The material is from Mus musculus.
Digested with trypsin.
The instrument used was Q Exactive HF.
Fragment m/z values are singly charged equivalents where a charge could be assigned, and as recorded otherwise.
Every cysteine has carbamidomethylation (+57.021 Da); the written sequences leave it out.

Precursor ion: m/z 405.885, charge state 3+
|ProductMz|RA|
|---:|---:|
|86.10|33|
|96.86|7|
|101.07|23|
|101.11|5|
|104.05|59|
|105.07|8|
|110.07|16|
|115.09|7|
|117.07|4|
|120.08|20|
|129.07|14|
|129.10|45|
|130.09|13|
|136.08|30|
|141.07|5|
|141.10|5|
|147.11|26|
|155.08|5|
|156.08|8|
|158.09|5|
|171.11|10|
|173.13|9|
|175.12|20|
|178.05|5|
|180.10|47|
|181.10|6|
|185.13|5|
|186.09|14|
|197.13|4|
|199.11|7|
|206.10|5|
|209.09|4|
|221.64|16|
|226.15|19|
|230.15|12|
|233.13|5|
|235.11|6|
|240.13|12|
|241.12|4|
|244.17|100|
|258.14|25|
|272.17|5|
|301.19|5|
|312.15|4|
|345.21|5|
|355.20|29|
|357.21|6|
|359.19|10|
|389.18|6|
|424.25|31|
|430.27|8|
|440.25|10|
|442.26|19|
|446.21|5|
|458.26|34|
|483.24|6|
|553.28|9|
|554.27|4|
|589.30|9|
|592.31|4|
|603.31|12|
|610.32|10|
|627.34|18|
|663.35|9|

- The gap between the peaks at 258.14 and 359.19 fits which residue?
  Between the peaks lies a gap of 101.05, matching threonine (T), for which the residue mass is 101.05.

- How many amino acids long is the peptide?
  It has 11 residues.

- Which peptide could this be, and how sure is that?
  KETVMGQPTPK 99%

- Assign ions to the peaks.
  101.07	imm(Q)
101.11	a_1
104.05	imm(M)
129.10	y_1-H2O
130.09	y_1-NH3
147.11	y_1
158.09	internal GQ-CO
171.11	internal PT-CO
180.10	b_3(2+)
181.10	internal PT-H2O
186.09	internal GQ
199.11	internal PT
221.64	y_4(2+)
226.15	y_2-H2O
230.15	a_2
240.13	b_2-H2O
241.12	b_2-NH3
244.17	y_2
258.14	b_2
345.21	y_3
359.19	b_3
389.18	internal TVMG
424.25	y_4-H2O
440.25	b_4-H2O
442.26	y_4
458.26	b_4
589.30	b_5
610.32	y_6-NH3
627.34	y_6

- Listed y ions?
  y1, y2, y3, y4 and y6.

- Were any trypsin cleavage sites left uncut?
  It contains 1, located after K1.

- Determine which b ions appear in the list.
  b2, b3, b4 and b5.

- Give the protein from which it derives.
  Gag-Pol polyprotein (gag-pro-pol, G4V4Z1), residues 942 to 952; the same sequence is also encoded elsewhere (other genes: 5).